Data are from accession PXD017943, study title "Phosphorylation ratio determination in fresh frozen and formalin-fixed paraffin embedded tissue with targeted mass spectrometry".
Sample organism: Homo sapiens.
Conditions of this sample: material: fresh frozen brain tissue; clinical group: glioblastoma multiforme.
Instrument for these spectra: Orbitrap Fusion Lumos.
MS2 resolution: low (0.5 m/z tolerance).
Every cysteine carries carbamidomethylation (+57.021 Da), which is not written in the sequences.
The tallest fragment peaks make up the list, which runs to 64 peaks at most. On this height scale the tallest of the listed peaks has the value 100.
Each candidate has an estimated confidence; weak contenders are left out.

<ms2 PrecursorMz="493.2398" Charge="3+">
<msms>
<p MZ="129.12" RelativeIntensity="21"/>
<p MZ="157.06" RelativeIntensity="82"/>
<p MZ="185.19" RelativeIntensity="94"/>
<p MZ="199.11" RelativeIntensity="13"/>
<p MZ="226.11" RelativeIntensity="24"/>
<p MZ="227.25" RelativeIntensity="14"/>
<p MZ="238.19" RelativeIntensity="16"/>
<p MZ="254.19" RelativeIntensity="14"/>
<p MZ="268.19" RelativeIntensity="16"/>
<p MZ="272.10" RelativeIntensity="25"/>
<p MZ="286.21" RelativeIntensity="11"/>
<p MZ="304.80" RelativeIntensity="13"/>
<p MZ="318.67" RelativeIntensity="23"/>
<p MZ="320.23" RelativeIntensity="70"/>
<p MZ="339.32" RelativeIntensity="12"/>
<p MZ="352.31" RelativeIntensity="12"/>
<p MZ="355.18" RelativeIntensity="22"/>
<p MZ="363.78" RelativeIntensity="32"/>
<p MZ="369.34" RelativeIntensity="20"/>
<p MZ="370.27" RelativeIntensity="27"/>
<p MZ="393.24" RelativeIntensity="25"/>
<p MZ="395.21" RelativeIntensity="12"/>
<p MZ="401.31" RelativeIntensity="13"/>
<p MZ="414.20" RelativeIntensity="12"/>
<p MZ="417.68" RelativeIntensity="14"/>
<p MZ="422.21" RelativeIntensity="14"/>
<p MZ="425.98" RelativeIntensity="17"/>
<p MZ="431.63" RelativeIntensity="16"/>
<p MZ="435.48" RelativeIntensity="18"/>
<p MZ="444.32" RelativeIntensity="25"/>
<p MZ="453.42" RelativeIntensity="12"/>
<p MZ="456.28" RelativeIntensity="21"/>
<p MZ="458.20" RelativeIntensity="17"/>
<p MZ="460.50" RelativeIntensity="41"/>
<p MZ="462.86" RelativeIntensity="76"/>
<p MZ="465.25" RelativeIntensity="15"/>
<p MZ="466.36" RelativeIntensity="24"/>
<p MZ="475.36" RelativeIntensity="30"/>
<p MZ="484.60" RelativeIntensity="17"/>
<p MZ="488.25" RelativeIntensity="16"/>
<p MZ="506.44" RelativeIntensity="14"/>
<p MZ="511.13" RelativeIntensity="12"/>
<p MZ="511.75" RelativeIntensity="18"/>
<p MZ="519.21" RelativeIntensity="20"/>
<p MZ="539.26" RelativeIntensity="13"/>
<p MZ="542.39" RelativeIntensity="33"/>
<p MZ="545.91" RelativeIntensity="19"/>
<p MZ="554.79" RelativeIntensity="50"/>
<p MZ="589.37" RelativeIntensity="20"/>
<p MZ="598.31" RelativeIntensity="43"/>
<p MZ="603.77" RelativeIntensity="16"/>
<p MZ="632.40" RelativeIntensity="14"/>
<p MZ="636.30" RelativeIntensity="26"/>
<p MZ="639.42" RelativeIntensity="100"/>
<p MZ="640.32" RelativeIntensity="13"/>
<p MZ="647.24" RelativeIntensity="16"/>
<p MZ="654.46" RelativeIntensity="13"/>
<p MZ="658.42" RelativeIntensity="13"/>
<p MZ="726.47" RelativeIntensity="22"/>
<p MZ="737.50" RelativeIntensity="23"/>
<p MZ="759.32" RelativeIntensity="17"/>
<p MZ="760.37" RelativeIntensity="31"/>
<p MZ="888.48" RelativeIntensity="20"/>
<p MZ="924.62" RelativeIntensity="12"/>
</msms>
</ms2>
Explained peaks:
mz,ion
737.50,y6
511.75,y9++ +PTS
603.77,y11++ +PS
185.19,b2 +SP
272.10,b3 +S
369.34,b4 +P
456.28,b5 +S
654.46,b7 +PT
286.21,y2-NH3
542.39,y5-H3PO4
639.42,y6-H3PO4
726.47,y7-H3PO4
363.78,y7-H3PO4++
924.62,y9-H3PO4
598.31,y12-H3PO4++
254.19,b3-H2O
539.26,b12-H3PO4++
157.06,a2
462.86,y9-H3PO4++ or y8++
554.79,y11-H3PO4++ or y10++
647.24,y12++ or y13-H3PO4++
460.50,p-H3PO4+++
Leading candidate: SPSPSPTSPGS[Phospho]LRK - 0.95
Modifications: phosphorylation on S11
Elemental formula: C59H101N18O24P
Precursor error: +0.1 ppm
Intensity explained: 49%
Cleavages seen: 6 of 13
Source protein: Serine/threonine-protein kinase DCLK1 (DCLK1, O15075)
Residues: 330-343
Observed mass: 1476.698 Da